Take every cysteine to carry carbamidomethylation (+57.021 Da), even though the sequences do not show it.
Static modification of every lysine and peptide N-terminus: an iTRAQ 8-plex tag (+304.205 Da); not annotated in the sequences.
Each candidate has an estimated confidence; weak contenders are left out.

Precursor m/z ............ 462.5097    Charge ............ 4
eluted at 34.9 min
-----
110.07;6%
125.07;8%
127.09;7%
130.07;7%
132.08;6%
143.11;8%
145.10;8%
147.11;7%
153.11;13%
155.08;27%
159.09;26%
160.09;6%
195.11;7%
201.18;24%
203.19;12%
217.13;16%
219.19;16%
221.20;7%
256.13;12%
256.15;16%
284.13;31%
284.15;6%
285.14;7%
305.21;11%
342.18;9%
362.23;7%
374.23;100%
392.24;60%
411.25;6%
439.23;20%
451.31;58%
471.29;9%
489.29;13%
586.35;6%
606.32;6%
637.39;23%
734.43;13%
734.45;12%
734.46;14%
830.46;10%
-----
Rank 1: SPPPFPGEPWK (0.99)
Calculated mass: 1846.0239 Da
Backbone bonds with an ion: 7 of 10
Species: Mus musculus
Order taken from the database: P4-F5, P6-E8
Peaks accounted for:
ion	m/z
y1	451.31
y2	637.39
y3	734.45
b1	392.24
b2	489.29
b3	586.35
b5	830.46
b2-H2O	471.29
int PPPF	439.23
immonium W	159.09
cleaved tag	305.21

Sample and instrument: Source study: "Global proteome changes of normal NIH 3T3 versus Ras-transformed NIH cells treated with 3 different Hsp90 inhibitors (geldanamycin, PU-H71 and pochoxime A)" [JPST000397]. Biological source: Mus musculus. Experimental condition: material: cultured fibroblast cells; time: 24 h treatment; medium: DMEM with 10% fetal bovine serum; mixed in run: normal NIH-3T3 and Ras-transformed NIH-3T3 cells treated with vehicle (DMSO), geldanamycin, PU-H71 or pochoxime A. Digestion was done with trypsin. The instrument in this experiment was TripleTOF 5600.